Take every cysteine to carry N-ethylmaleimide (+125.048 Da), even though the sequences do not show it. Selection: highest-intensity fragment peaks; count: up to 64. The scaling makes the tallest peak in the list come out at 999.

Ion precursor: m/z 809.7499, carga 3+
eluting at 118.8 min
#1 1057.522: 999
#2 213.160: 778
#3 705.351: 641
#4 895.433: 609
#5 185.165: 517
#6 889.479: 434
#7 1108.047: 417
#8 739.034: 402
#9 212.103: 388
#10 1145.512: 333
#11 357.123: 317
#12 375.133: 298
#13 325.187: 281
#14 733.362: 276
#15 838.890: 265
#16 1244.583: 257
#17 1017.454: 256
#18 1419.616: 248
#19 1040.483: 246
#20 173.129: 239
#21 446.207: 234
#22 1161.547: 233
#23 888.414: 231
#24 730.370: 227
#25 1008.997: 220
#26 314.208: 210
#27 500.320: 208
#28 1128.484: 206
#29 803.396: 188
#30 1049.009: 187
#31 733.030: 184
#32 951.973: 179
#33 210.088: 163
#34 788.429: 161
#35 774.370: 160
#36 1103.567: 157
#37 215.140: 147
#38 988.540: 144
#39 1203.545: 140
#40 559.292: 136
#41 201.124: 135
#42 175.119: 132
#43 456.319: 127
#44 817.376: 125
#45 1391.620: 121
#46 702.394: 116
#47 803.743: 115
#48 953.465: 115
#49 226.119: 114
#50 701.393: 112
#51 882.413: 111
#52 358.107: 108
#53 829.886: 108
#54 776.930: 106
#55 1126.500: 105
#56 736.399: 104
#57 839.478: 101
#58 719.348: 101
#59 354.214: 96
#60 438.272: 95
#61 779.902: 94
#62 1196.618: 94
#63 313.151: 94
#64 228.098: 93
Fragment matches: 500.32 = y4 | 701.39 = y6 | 788.43 = y7 | 889.48 = y8 | 988.54 = y9 | 1103.57 = y10 | 774.37 = y14(2+) | 838.89 = y15(2+) | 895.43 = y16(2+) | 951.97 = y17(2+) | 1009.00 = y18(2+) | 1057.52 = y19(2+) | 705.35 = y19(3+) | 1108.05 = y20(2+) | 739.03 = y20(3+) | 213.16 = b2 | 314.21 = b3 | 829.89 = y15-H2O(2+) | 1049.01 = y19-NH3(2+) | 185.17 = a2 | 803.74 = p-H2O(3+) | 212.10 = internal-PN | 215.14 = internal-LT | 226.12 = internal-PQ | 313.15 = internal-TPN | 325.19 = internal-PNI | 354.21 = internal-PQK | 438.27 = internal-PNIL
Best hit: VLTPNILENDNTDVTSSNPQKK [99%]
Molecular formula: C102H171N29O39 | Calculated monoisotopic mass: 2426.2289 Da | Precursor mass error: -0.4 ppm | Explained intensity: 57% | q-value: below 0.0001 | Order not fixed by the main ion series: V1-L2, N9-T12, S17-N18, P19-K22
Probable second peptide in the scan: TVSEYSAYWEQTR/2 at m/z 810.37, with 175.12 = y1 | 201.12 = b2 | 719.35 = y5 | 882.41 = y6 | 1040.48 = y8 | 1203.55 = y9 | 1419.62 = y11

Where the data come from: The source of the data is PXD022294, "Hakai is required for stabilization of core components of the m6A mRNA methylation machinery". Taxonomy: Drosophila melanogaster. For digestion, trypsin was used. Spectra were recorded on Q Exactive Plus using HCD fragmentation.